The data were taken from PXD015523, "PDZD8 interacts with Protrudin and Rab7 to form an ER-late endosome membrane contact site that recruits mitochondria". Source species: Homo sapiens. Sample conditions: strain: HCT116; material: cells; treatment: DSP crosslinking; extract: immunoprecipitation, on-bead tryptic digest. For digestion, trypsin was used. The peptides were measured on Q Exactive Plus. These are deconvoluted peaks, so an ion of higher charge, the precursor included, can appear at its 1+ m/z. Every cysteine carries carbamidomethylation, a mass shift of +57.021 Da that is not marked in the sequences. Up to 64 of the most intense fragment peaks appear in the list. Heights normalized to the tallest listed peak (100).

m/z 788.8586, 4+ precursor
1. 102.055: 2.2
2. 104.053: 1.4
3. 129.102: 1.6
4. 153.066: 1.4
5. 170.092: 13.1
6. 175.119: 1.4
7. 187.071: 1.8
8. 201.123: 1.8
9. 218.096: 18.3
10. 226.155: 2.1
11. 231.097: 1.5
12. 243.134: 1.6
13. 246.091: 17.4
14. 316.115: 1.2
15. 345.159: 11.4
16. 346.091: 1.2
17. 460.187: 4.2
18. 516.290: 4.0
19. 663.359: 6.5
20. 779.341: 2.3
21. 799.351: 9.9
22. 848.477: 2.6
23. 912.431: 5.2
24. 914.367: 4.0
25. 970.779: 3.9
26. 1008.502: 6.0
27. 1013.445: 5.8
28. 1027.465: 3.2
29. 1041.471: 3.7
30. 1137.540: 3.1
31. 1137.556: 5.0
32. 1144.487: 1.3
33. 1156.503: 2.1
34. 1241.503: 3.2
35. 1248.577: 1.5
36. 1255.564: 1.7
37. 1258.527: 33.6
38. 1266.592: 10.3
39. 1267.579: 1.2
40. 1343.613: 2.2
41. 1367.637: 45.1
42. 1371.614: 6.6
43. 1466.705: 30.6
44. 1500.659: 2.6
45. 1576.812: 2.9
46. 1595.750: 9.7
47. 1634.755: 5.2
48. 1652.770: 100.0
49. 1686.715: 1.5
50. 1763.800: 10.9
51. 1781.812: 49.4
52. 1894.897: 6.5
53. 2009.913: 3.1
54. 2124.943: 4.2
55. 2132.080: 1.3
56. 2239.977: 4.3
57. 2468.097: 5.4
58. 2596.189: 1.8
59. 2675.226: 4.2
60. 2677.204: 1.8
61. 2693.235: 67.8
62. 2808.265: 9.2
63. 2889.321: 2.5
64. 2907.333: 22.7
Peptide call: NMVDPKDIDDDLEGEVTEECGKFGAVNR
Estimated confidence: 0.99
Elemental formula: C130H206N36O51S2; Calculated monoisotopic mass: 3151.4074 Da; Precursor error: -0.7 ppm; Bond coverage: 21 of 27; Organism: Homo sapiens; Neutral mass: 3151.405 Da; Residues the ladder does not order: N1-M2, D7-I8, G21-K22, G24-N27
Peak identities: 102.055 immonium E, 104.053 immonium M, 175.119 y_1, 187.071 internal-EG, 201.123 internal-VT, 218.096 a_2, 226.155 internal-PK, 231.097 internal-TE, 243.134 internal-LE, 246.091 b_2, 316.115 internal-EGE, 345.159 b_3, 346.091 internal-DDD, 460.187 b_4, 516.290 y_5, 663.359 y_6, 779.341 b_14++, 848.477 y_8, 1008.502 y_9, 1137.540 y_10, 1241.503 b_11-NH3, 1248.577 y_11-H2O, 1258.527 b_11, 1266.592 y_11, 1343.613 a_12, 1367.637 y_12, 1371.614 b_12, 1466.705 y_13, 1500.659 b_13, 1595.750 y_14, 1634.755 y_15-H2O, 1652.770 y_15, 1686.715 b_15, 1763.800 y_16-H2O, 1781.812 y_16, 1894.897 y_17, 2009.913 y_18, 2124.943 y_19, 2239.977 y_20, 2468.097 y_22, 2596.189 y_23, 2675.226 y_24-H2O, 2693.235 y_24, 2808.265 y_25, 2889.321 y_26-H2O, 2907.333 y_26